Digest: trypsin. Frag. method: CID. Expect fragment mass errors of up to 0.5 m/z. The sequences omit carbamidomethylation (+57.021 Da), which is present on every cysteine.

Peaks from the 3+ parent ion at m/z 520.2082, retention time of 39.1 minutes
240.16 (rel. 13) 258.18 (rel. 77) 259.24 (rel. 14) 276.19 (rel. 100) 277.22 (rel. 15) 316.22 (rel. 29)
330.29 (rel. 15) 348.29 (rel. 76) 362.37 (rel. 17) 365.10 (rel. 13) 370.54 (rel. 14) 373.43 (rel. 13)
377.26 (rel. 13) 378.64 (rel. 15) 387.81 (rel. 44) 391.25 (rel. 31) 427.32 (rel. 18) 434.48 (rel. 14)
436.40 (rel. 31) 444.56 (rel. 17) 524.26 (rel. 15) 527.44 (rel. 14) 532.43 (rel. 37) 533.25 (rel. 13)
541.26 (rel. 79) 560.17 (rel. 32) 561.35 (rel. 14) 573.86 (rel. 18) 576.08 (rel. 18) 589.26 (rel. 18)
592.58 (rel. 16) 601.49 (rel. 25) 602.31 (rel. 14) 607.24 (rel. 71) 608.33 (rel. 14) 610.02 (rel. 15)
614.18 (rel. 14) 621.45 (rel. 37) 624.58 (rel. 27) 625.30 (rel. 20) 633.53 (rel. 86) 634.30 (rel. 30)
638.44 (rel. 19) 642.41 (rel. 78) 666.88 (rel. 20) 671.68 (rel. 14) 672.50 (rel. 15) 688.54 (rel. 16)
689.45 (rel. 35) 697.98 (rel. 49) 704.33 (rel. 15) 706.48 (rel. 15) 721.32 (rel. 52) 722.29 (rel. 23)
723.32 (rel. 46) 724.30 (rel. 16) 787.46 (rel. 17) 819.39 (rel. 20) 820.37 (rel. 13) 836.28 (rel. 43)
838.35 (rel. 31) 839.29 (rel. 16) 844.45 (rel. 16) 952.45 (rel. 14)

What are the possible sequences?
#1 M(ox)QHFYDNESDEK - 0.99

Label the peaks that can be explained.
y2+ at 276.19 | y3+ at 391.25 | y5+ at 607.24 | y6+ at 721.32 | y7+ at 836.28 | y9++ at 573.86 | y11++ at 706.48 | b4+ at 560.17 | b5+ at 723.32 | b5++ at 362.37 | b6+ at 838.35 | b7+ at 952.45 | b8++ at 541.26 | y5-H2O+ at 589.26 | y6-NH3+ at 704.33 | y10++ or b10++ at 642.41 | b4+ iso1 at 561.35 | y5+ iso1 at 608.33 | y6+ iso1 at 722.29 | b5+ iso1 at 724.30 | b6+ iso1 at 839.29

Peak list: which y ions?
y2, y3, y5, y6, y7, y9 and y11.

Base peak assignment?
The signal at m/z 276.19 is annotated y2+: the last 2 residues (EK), charge 1+.

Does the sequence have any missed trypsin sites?
It has none.

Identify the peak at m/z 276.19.
The peak at m/z 276.19 is y2+: the last 2 residues (EK), charge 1+.